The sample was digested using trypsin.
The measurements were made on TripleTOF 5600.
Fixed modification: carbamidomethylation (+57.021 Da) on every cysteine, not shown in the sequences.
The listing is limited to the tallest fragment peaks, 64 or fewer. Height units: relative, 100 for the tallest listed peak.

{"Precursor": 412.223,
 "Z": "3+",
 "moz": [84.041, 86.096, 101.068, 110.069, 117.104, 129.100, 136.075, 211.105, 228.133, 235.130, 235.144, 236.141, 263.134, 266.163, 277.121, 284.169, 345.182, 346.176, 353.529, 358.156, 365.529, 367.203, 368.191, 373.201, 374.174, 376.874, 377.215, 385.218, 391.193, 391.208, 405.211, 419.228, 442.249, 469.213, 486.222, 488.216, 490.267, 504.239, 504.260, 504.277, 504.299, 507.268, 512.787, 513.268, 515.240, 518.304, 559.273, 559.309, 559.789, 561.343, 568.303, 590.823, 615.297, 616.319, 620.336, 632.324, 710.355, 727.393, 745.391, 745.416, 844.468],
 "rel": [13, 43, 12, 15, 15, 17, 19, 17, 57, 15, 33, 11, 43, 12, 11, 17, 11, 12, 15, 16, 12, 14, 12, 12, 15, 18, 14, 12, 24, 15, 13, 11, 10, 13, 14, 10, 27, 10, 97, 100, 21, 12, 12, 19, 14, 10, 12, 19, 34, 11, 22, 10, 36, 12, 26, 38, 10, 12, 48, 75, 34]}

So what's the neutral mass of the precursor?
The neutral mass is 1233.647 Da, from (m/z − 1.00728) × 3.

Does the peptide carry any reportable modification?
No, there is none to report.

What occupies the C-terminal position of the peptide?
Lysine, written K.

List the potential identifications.
VQYVIQGYHK (confidence 99%)

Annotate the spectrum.
86.096 = imm(L/I), 110.069 = imm(H), 136.075 = imm(Y), 211.105 = b2-17, 228.133 = b2, 266.163 = y2-18, 284.169 = y2, 373.201 = y6^2, 374.174 = b3-17, 391.193 = b3, 490.267 = b4, 504.260 = y4, 504.277 = y8^2, 559.789 = y9-17^2, 568.303 = y9^2, 615.297 = y5-17, 632.324 = y5, 745.391 = y6, 844.468 = y7

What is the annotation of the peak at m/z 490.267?
At m/z 490.267: b4, corresponding to the first 4 residues (VQYV), charge 1+.

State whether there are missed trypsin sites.
Zero.

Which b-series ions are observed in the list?
b2, b3 and b4.